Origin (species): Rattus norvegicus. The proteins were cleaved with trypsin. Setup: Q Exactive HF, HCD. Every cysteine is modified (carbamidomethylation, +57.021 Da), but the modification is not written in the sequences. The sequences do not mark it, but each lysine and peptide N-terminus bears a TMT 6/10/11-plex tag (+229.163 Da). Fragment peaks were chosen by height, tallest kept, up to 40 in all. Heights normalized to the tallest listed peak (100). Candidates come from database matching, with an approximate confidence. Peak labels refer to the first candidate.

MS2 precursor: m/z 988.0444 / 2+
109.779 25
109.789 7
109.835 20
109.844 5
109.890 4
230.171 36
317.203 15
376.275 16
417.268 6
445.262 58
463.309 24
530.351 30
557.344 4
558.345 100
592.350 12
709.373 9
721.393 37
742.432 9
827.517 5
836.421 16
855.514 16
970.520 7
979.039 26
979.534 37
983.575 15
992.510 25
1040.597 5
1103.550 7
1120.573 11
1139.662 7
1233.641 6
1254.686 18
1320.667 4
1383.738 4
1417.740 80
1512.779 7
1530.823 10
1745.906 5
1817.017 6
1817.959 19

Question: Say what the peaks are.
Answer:
* 230.171 = tag ion
* 317.203 = b1
* 376.275 = y1
* 417.268 = a2
* 445.262 = b2
* 463.309 = y2
* 530.351 = a3
* 558.345 = b3
* 592.350 = y3
* 709.373 = y11^2+
* 721.393 = y4
* 742.432 = b5
* 827.517 = a6
* 836.421 = y5
* 855.514 = b6
* 979.039 = prec-18^2+
* 979.534 = prec-17^2+
* 983.575 = b7
* 992.510 = y7
* 1040.597 = b8
* 1103.550 = y8-17
* 1120.573 = y8
* 1139.662 = b9
* 1254.686 = b10
* 1383.738 = b11
* 1417.740 = y11
* 1512.779 = b12
* 1530.823 = y12

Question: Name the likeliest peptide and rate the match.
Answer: SQLPSLQGVDEESK (almost certain)

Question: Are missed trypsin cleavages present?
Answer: Zero missed sites.

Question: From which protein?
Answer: Prolactin (Prl, P01237), residues 178 to 191.